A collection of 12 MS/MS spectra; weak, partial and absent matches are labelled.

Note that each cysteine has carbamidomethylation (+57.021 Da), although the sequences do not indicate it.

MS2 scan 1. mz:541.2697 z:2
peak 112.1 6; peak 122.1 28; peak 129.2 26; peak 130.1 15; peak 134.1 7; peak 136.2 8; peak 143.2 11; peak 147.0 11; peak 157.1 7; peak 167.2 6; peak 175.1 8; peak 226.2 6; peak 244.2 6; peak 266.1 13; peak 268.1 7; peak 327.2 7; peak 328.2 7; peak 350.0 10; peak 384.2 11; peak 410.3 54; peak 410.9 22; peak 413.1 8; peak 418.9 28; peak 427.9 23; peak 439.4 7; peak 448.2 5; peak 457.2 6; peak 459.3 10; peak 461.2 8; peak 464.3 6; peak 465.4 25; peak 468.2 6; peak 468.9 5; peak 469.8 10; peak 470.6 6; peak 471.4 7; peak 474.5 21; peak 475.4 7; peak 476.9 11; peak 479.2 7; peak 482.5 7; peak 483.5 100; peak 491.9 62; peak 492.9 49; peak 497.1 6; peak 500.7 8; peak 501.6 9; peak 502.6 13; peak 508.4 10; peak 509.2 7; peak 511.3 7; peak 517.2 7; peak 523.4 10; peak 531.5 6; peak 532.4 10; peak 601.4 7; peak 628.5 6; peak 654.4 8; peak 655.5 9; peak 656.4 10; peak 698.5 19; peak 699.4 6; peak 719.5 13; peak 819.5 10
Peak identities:
147.0 y1 +K
244.2 y2 +P
517.2 y5 +TDG
698.5 y6 +T(ph)
350.0 y6^2+
384.2 b4
129.2 y1-18
226.2 y2-18
491.9 parent-98^2+
532.4 parent-18^2+
699.4 y6 isotope
Likeliest peptide: KALAT(ph)TDGPK
Confidence: 65%
Could also be: KALATT(ph)DGPK 20%

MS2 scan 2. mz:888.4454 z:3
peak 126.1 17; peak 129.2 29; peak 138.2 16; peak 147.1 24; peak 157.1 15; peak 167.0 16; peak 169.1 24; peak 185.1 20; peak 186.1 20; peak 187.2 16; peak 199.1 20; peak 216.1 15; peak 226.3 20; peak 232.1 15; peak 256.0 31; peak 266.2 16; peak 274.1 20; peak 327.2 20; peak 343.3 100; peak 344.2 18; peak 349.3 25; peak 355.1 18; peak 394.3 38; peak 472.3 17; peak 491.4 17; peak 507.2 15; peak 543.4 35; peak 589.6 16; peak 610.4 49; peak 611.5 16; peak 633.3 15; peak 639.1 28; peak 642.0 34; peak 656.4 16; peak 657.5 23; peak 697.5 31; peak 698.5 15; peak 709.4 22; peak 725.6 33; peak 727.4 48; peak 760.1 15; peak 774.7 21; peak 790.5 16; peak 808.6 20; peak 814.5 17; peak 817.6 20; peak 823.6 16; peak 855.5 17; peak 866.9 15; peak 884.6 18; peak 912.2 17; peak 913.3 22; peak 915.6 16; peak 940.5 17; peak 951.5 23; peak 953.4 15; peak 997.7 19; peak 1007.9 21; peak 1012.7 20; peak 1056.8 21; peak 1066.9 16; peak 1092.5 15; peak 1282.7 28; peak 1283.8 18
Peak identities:
147.1 y1 +K
343.3 y3 +PV
610.4 y6 +PAV
697.5 y7 +S
349.3 y7^2+
997.7 y9 +NW
1282.7 y12 +PST
642.0 y12^2+
226.3 b2 +KP
394.3 b4 +PA
491.4 b5 +P
951.5 b9
129.2 y1-18
657.5 b7-98
639.1 b12-18^2+
727.4 a7
611.5 y6 isotope
698.5 y7 isotope
1283.8 y12 isotope
Likeliest peptide: KPPAPPS(ph)PVQSQSPSTNWSPAVPVK
Confidence: 80%
Could also be: KPPAPPSPVQSQS(ph)PSTNWSPAVPVK 5%

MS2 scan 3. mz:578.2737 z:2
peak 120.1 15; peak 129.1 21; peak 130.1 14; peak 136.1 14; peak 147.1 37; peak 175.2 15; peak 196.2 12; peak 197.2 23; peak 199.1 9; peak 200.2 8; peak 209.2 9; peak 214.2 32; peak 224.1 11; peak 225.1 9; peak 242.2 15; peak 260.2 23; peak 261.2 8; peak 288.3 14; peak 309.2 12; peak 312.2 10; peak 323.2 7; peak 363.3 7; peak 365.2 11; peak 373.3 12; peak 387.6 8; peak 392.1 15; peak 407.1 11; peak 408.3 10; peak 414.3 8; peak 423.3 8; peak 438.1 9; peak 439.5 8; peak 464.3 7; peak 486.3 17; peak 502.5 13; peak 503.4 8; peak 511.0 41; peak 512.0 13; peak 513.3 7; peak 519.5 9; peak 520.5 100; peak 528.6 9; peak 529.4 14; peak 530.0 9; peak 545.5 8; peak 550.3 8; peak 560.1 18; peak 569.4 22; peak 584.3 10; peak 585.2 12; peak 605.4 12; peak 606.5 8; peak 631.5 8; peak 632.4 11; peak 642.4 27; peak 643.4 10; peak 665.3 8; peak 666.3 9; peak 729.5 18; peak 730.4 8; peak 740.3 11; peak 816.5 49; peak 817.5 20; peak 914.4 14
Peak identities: nothing assigned
Likeliest peptide: unknown

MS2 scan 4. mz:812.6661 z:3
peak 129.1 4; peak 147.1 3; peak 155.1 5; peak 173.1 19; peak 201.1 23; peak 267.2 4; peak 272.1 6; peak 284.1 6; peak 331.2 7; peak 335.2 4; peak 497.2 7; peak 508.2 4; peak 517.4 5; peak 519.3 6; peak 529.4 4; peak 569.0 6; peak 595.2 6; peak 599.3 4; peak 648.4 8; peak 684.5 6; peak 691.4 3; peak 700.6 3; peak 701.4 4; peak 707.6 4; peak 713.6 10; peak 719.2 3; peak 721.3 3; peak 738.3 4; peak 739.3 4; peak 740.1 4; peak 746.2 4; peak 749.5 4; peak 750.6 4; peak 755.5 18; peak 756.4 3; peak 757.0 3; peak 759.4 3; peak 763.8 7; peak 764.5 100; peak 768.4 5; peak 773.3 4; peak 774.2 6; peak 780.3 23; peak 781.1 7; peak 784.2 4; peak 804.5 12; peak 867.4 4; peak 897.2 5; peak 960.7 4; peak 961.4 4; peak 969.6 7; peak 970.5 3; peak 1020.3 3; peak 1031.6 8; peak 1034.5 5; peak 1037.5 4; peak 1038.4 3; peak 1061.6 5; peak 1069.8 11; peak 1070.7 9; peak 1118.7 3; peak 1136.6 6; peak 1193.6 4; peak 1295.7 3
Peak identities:
147.1 y1 +K
284.1 y2 +H
508.2 y4 +SH
738.3 y6 +DD
867.4 y7 +E
768.4 y13^2+
1118.7 y19^2+
201.1 b2 +AE
272.1 b3 +A
773.3 b7
129.1 y1-18
267.2 y2-17
721.3 y6-17
1037.5 y9-98
519.3 y9-98^2+
969.6 y17-98^2+
1069.8 y19-98^2+
713.6 y19-98^3+
755.5 b7-18
173.1 a2
780.3 parent-98^3+
756.4 b7-18 isotope
Likeliest peptide: AEAEENEKETAVS(ph)TEDDSHHK
Confidence: 65%
Could also be: AEAEENEKETAVST(ph)EDDSHHK 25%; AEAEENEKET(ph)AVSTEDDSHHK 5%

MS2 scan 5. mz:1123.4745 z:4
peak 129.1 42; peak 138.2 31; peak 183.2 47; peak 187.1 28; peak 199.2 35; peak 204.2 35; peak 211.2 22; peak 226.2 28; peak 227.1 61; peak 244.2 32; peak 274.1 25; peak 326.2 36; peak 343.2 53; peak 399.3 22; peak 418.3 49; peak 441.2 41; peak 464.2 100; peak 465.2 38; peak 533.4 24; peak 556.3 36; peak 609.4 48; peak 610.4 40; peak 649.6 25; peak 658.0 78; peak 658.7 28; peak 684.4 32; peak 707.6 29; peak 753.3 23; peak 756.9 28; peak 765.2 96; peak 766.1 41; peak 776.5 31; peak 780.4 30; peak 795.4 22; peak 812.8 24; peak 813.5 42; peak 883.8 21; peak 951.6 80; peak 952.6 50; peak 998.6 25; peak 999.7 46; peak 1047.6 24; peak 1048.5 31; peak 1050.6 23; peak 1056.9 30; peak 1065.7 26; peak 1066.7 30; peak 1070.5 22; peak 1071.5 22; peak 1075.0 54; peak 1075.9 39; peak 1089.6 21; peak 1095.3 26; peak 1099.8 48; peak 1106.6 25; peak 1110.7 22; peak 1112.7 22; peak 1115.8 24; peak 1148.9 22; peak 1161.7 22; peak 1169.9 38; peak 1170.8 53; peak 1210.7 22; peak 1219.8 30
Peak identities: nothing assigned
Likeliest peptide: not identified

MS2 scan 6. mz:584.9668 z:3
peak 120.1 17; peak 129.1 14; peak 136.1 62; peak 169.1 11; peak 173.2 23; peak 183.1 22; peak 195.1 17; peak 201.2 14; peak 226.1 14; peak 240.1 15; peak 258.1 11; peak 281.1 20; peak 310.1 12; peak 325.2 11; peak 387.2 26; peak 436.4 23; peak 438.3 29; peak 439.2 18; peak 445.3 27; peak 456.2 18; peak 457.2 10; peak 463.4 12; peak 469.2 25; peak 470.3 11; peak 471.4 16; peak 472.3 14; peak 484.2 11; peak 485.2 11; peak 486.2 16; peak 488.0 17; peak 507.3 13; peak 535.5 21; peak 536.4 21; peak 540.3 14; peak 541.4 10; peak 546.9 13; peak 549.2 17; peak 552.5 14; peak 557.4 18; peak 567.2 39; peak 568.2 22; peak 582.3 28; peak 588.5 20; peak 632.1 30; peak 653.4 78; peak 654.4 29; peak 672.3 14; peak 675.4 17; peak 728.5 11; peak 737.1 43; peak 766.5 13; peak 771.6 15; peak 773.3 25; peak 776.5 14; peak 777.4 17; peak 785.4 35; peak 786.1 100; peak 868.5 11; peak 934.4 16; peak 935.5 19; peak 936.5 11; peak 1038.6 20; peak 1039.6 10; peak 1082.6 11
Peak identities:
469.2 y3 +FFR
582.3 y4 +L
653.4 y5 +A
766.5 y6 +I
1038.6 y9 +GNT
588.5 y10^2+ +H
632.1 y11^2+ +S
737.1 y13^2+ +PI
281.1 b2 +LS(ph)
771.6 y14-98^2+
183.1 b2-98
445.3 b9-98^2+
552.5 parent-98^3+
120.1 Imm-F
470.3 y3 isotope
654.4 y5 isotope
1039.6 y9 isotope
Likeliest peptide: LS(ph)PISHGNTIALFFR
Confidence: 75%
Could also be: LSPIS(ph)HGNTIALFFR 20%

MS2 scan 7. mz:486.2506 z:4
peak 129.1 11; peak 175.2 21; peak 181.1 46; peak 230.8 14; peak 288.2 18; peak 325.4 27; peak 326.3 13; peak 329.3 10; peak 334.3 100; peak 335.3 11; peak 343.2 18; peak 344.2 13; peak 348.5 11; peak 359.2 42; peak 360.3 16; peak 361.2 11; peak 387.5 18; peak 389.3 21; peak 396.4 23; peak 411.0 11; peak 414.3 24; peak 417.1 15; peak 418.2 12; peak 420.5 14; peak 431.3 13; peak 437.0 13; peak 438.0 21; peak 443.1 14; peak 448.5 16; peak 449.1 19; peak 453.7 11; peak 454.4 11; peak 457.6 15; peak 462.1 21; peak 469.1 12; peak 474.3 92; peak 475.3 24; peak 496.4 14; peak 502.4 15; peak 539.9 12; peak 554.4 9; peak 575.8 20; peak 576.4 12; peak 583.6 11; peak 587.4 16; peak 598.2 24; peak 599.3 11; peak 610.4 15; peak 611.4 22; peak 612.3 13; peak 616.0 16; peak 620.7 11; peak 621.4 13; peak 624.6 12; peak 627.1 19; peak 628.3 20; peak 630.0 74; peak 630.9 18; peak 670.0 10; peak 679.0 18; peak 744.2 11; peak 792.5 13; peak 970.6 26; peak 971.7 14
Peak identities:
175.2 y1 +R
288.2 y2 +I
359.2 y3 +A
474.3 y4 +D
970.6 y9
554.4 y10^2+ +H
621.4 b10^2+
792.5 b13^2+ +ARD
438.0 b7-98^2+
475.3 y4 isotope
971.7 y9 isotope
Likeliest peptide: FVYMIT(ph)HVLGARDAIR
Confidence: 50%
Could also be: FVY(ph)MITHVLGARDAIR 45%

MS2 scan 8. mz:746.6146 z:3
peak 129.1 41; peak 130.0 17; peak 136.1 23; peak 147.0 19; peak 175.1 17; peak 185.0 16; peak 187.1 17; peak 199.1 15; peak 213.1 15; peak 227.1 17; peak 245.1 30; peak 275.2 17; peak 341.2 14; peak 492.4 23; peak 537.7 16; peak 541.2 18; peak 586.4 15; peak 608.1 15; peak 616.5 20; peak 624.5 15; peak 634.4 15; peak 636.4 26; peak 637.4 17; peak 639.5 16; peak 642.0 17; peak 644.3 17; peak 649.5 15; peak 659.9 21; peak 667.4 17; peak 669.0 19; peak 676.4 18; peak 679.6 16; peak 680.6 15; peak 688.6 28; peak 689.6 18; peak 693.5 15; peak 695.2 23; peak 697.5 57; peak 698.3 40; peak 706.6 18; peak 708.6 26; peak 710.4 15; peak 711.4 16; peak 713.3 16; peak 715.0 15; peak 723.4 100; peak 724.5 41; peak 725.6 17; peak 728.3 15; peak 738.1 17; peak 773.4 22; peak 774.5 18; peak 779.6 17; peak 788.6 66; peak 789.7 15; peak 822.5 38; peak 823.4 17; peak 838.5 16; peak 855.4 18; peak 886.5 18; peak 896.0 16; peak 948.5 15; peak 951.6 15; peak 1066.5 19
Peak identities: nothing assigned
Likeliest peptide: no peptide assigned

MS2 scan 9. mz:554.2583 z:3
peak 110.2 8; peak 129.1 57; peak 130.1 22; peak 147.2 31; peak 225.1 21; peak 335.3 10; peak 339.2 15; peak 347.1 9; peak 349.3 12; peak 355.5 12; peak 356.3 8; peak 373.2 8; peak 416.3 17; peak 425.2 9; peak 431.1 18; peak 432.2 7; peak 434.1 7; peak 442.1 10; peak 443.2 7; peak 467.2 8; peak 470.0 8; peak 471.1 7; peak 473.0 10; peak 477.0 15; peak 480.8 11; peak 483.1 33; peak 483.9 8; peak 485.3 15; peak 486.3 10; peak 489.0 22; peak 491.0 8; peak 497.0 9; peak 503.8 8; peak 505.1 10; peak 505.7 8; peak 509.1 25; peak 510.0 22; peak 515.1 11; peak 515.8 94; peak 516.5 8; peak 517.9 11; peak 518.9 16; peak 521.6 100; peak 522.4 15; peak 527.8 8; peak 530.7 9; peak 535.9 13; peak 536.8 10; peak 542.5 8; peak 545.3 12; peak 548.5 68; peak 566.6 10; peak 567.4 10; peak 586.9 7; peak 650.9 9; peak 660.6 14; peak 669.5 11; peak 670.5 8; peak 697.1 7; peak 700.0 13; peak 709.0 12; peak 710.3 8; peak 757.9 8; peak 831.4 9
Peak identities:
147.2 y1 +K
485.3 y4 +PLK
483.1 y8^2+
225.1 b2 +HS
697.1 b6
349.3 b6^2+
757.9 b13^2+
505.7 b13^3+
129.1 y1-18
515.8 b9-18^2+
709.0 b13-98^2+
521.6 parent-98^3+
548.5 parent-18^3+
Likeliest peptide: HSHS(ph)PASS(ph)PKPLKK
Confidence: 60%
Could also be: HSHS(ph)PAS(ph)SPKPLKK 25%; HS(ph)HSPASS(ph)PKPLKK 5%

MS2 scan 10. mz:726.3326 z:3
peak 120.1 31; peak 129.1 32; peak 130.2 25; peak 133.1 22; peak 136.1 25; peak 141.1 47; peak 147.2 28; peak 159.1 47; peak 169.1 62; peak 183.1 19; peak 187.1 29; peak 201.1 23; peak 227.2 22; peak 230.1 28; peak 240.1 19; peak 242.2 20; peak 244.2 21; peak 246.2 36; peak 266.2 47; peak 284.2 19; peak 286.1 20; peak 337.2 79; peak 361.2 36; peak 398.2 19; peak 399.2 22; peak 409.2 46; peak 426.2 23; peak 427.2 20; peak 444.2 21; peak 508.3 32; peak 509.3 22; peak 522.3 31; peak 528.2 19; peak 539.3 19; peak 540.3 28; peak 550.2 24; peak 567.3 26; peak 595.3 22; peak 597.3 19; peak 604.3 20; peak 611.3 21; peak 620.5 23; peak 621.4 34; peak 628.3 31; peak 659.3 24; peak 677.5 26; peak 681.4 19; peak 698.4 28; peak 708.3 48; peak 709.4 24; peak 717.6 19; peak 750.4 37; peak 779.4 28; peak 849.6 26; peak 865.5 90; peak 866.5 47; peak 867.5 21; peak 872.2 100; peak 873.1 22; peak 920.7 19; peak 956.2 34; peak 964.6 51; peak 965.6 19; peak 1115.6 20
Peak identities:
147.2 y1 +K
246.2 y2 +V
361.2 y3 +D
508.3 y4 +F
621.4 y5 +L
750.4 y6 +E
865.5 y7 +D
964.6 y8 +V
169.1 b2 +AP
266.2 b3 +P
337.2 b4 +A
129.1 y1-18
604.3 y5-17
1115.6 b14-98
141.1 a2
659.3 y11^2+ or b8
872.2 y17^2+ or y18-98^2+
956.2 y20-98^2+ or y19^2+
120.1 Imm-F
866.5 y7 isotope
965.6 y8 isotope
Likeliest peptide: APPAPGPASGGS(ph)GEVDELFDVK
Confidence: 50%
Could also be: APPAPGPAS(ph)GGSGEVDELFDVK 45%

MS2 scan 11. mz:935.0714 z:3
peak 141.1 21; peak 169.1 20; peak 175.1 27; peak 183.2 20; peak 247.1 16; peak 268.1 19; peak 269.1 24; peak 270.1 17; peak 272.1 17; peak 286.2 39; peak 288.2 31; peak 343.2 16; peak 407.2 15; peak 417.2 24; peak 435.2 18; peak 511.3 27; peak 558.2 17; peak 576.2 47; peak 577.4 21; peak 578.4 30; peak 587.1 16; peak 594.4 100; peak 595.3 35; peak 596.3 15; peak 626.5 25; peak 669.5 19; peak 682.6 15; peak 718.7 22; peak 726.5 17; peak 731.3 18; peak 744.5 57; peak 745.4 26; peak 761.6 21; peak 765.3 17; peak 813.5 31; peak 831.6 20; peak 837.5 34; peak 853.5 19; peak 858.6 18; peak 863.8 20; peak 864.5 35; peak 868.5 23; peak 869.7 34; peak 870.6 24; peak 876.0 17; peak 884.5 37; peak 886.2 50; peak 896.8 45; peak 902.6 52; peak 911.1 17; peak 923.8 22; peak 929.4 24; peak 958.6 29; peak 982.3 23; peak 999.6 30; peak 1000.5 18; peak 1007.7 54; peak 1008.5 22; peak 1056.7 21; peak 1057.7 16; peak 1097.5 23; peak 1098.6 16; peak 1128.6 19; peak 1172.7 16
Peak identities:
175.1 y1 +R
288.2 y2 +L
417.2 y3 +E
744.5 y6 +PTE
1097.5 y9 +DAS(ph)
1056.7 y18^2+
286.2 b2 +ER
511.3 b4 +PK
813.5 y7-98
884.5 y8-98
1128.6 y10-98
268.1 b2-18
269.1 b2-17
594.4 b5-98
868.5 b7-18
999.6 y9-98 or y17-17^2+
1007.7 y18-98^2+ or y17^2+
902.6 parent-98^3+
929.4 parent-18^3+
595.3 b5-98 isotope
745.4 y6 isotope
1098.6 y9 isotope
Likeliest peptide: ERPKT(ph)PPSNLS(ph)PIEDAS(ph)PTEELR
Confidence: 85%
Could also be: ERPKT(ph)PPS(ph)NLSPIEDAS(ph)PTEELR 5%; ERPKTPPS(ph)NLS(ph)PIEDAS(ph)PTEELR 5%
Residues whose order the peaks leave open: E1-R2, P3-K4, P6-E14, D15-S17, P18-E20

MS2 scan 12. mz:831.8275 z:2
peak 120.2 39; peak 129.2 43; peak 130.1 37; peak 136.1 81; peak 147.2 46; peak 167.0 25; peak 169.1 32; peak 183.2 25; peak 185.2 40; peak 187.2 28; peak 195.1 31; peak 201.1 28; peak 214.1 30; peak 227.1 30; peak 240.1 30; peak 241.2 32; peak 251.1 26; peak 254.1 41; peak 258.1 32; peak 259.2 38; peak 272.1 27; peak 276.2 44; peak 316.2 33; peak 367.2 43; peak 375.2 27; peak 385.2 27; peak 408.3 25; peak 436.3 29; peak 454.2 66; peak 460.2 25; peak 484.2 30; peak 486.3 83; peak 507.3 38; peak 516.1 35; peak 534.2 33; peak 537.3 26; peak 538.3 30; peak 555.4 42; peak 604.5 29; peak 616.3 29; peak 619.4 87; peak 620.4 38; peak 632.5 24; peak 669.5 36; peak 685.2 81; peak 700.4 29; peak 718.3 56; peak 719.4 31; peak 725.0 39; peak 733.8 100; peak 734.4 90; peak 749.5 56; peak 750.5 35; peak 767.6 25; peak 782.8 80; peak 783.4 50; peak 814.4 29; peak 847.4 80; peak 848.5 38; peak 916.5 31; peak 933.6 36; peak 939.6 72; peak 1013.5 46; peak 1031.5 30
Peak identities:
147.2 y1 +K
276.2 y2 +E
486.3 y4 +PL
847.4 y7 +PPS(ph)
185.2 b2 +SP
272.1 b3 +S
385.2 b4 +L
555.4 y5-98
749.5 y7-98
375.2 y7-98^2+
916.5 y8-98
1013.5 y9-98
167.0 b2-18
254.1 b3-18
454.2 b5-98
534.2 b5-18
718.3 b7-98
782.8 parent-98^2+
719.4 b7-98 isotope
848.5 y7 isotope
Likeliest peptide: SPSLS(ph)PS(ph)PPS(ph)PLEK
Confidence: 55%
Could also be: SPS(ph)LS(ph)PSPPS(ph)PLEK 20%; S(ph)PSLS(ph)PSPPS(ph)PLEK 15%

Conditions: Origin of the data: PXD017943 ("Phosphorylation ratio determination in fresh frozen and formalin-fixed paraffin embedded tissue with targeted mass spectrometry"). Source species: Homo sapiens. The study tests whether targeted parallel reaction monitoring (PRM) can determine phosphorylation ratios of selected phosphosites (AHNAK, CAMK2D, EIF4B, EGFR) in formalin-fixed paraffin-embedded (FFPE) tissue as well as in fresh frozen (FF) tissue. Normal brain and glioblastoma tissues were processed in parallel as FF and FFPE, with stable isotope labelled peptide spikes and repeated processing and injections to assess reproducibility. Tissue sections lysed in Rapigest (FFPE after xylene/ethanol deparaffinisation, 90°C), reduced, alkylated, trypsin digested, spiked with SIL peptides, C18 desalted and Fe-NTA enriched on AssayMAP Bravo; PRM on Orbitrap Fusion Lumos. These spectra were measured on Orbitrap Fusion Lumos. Low-resolution MS/MS; allow 0.5 m/z on fragment masses.